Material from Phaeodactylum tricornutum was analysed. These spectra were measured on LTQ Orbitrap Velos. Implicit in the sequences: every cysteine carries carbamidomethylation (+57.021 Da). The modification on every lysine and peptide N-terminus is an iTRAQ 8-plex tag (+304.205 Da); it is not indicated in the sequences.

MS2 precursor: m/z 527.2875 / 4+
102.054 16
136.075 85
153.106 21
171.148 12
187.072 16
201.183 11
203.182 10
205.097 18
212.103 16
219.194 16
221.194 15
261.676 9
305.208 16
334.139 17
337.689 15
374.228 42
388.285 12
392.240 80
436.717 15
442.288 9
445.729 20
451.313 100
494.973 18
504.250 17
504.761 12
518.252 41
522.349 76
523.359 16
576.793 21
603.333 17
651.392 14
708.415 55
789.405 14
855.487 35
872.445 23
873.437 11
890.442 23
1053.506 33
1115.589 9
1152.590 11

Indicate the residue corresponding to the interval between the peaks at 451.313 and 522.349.
Taking the difference yields 71.036, in agreement with alanine (A), residue mass 71.037.

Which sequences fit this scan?
SPNADTYVVFGEAK (very high)

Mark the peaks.
mz,ion
102.054,immonium E
136.075,immonium Y
187.072,AD internal
205.097,FG internal
212.103,PN internal
261.676,y2++
305.208,whole tag
334.139,FGE internal
392.240,b1+
451.313,y1+
522.349,y2+
523.359,y2+ isotope
603.333,b3+
651.392,y3+
708.415,y4+
789.405,b5+
855.487,y5+
872.445,b6-H2O+
873.437,b6-H2O+ isotope
890.442,b6+
1053.506,b7+
1152.590,b8+